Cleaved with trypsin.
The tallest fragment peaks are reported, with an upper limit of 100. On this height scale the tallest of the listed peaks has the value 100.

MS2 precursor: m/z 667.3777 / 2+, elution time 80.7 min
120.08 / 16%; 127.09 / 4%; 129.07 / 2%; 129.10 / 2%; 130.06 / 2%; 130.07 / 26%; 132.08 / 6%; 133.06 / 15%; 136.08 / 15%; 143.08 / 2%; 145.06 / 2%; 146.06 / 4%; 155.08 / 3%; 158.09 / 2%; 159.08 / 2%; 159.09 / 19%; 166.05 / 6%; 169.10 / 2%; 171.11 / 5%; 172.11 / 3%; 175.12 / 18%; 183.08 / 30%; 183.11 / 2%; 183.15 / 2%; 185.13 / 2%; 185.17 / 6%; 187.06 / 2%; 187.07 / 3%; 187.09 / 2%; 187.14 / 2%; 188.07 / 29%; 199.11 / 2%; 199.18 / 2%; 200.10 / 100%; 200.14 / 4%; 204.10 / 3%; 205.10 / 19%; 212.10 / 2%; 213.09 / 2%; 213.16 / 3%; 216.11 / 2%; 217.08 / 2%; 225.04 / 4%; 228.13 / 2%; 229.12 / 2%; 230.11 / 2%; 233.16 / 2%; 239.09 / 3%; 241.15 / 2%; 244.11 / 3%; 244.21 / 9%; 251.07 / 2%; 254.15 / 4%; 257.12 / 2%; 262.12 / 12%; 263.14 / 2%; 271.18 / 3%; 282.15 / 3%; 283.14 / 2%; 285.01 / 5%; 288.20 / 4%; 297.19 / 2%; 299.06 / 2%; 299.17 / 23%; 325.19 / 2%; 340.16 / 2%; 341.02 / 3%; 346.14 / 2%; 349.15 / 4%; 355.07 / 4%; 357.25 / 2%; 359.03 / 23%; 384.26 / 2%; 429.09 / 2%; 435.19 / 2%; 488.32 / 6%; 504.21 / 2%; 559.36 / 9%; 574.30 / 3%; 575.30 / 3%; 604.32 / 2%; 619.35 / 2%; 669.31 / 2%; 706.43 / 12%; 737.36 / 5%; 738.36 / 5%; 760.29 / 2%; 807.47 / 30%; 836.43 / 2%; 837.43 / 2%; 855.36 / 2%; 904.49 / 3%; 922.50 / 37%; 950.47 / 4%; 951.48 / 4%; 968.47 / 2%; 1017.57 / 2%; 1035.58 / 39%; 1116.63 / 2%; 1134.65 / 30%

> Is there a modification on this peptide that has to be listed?
No modification to report.

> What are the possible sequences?
AQVLDTFASILR
Est. probability: 99%

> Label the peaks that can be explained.
immonium F: 120.08
y1-NH3: 158.09
a2: 172.11
y1: 175.12
b2-NH3: 183.08
int VL-CO: 185.17
b2: 200.10
int QV-CO: 200.14
int VL: 213.16
int DT: 217.08
int QV: 228.13
int LD: 229.12
a3: 271.18
b3-NH3: 282.15
y2: 288.20
b3: 299.17
y3-NH3: 384.26
int DTFA: 435.19
y4: 488.32
y5: 559.36
y6: 706.43
y7: 807.47
y8-H2O: 904.49
y8: 922.50
y9-H2O: 1017.57
y9: 1035.58
y10-H2O: 1116.63
y10: 1134.65